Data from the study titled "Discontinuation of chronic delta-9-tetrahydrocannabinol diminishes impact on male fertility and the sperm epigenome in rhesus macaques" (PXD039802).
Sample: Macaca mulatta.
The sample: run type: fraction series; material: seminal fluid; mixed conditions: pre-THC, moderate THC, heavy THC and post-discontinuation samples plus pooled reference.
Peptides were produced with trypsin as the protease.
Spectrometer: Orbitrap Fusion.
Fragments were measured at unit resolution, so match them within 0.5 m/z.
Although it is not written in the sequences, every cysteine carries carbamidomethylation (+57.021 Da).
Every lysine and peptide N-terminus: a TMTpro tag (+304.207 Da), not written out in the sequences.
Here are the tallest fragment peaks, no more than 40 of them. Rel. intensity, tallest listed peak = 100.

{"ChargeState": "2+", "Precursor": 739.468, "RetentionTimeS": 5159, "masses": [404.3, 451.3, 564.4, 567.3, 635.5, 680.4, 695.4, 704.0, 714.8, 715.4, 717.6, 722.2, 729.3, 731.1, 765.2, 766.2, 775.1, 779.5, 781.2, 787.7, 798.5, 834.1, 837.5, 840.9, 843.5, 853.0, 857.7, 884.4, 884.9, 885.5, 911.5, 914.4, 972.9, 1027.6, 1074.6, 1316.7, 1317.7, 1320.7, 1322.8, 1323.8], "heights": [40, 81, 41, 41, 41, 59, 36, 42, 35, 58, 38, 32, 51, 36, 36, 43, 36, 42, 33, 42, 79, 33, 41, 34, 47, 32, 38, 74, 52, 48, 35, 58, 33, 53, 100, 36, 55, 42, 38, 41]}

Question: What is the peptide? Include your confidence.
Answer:
  VYIYALK (confidence 99%)

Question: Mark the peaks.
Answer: [(404.3, "b1"), (451.3, "y1"), (564.4, "y2"), (567.3, "b2"), (635.5, "y3"), (680.4, "b3"), (798.5, "y4"), (843.5, "b4"), (911.5, "y5"), (914.4, "b5"), (1027.6, "b6"), (1074.6, "y6")]